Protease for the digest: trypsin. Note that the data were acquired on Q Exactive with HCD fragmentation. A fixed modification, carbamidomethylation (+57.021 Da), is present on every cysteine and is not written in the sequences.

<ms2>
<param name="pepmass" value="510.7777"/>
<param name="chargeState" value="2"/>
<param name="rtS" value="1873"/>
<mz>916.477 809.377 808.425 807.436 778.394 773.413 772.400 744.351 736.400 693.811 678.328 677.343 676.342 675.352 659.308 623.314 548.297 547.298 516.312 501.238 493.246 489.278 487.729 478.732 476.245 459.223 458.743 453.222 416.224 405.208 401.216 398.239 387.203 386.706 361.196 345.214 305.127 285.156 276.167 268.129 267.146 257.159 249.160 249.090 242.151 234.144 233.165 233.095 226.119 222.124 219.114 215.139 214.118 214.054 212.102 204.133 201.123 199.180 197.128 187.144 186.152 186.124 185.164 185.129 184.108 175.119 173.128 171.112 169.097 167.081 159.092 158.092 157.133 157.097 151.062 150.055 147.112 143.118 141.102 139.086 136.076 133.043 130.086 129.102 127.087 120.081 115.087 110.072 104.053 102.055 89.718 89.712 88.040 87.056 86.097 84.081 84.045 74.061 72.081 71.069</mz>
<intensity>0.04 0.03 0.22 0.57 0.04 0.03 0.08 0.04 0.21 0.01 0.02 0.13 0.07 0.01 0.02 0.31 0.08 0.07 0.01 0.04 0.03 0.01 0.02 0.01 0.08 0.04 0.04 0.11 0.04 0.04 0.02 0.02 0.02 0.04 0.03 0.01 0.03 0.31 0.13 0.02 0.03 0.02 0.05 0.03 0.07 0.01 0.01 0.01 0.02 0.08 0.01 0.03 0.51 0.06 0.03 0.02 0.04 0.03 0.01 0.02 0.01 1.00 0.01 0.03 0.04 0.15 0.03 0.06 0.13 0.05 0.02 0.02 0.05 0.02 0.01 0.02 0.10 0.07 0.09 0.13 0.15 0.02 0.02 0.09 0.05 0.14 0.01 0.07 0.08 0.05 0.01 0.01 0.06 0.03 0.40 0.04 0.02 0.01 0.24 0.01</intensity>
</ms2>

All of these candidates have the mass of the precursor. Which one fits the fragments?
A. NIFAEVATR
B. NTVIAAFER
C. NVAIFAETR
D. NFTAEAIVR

Option C.

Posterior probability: 0.99
Annotation:
72.081 immonium V
74.061 immonium T
84.045 immonium E-H2O
86.097 immonium L/I
87.056 a1+
102.055 immonium E
120.081 immonium F
143.118 int VA-CO
157.133 int AI-CO
158.092 y1-NH3+
171.112 int VA
175.119 y1+
185.129 int AI
186.124 a2+
214.118 b2+
219.114 int FA
257.159 a3+
267.146 b3-H2O+
268.129 b3-NH3+
276.167 y2+
285.156 b3+
387.203 y3-H2O+
398.239 b4+
405.208 y3+
459.223 y4-NH3+
476.245 y4+
623.314 y5+
736.400 y6+
807.436 y7+